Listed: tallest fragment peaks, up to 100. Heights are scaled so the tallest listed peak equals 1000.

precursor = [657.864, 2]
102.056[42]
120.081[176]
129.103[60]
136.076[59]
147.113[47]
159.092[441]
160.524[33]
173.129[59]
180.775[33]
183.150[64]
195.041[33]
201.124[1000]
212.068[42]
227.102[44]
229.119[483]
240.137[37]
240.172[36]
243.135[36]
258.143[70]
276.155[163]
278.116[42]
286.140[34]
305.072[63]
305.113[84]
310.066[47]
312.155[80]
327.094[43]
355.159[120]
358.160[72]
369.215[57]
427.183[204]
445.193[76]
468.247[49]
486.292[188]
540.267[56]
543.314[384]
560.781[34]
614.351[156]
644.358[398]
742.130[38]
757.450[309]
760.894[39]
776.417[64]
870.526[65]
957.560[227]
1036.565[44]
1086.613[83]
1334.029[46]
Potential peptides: {"DLESLLTGPIEK": "99%"}
PTMs: none
Molecular formula: C58H99N13O21
Theoretical neutral mass: 1313.7078 Da
Share of listed intensity explained: 66%
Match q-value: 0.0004
Source protein: PX domain-containing protein (SMACR_00076, A0A8S8ZIT5)
Species: Sordaria macrospora
Measured neutral mass: 1313.713 Da
Fragment matches: [(102.06, "immonium E"), (129.10, "y1-H2O"), (147.11, "y1"), (201.12, "a2"), (229.12, "b2"), (243.14, "int LE"), (258.14, "y2-H2O"), (276.16, "y2"), (358.16, "b3"), (369.22, "int LTGP"), (427.18, "b4-H2O"), (445.19, "b4"), (486.29, "y4"), (540.27, "b5-H2O"), (543.31, "y5"), (644.36, "y6"), (757.45, "y7"), (870.53, "y8"), (957.56, "y9"), (1086.61, "y10")]

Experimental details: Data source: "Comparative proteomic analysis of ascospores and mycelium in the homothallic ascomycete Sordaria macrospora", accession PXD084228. Species: Sordaria macrospora. Sample conditions: genotype: wild type; medium: SWG medium. The protein sample was treated with trypsin for digestion. The instrument was Q Exactive HF, and the fragmentation method was HCD.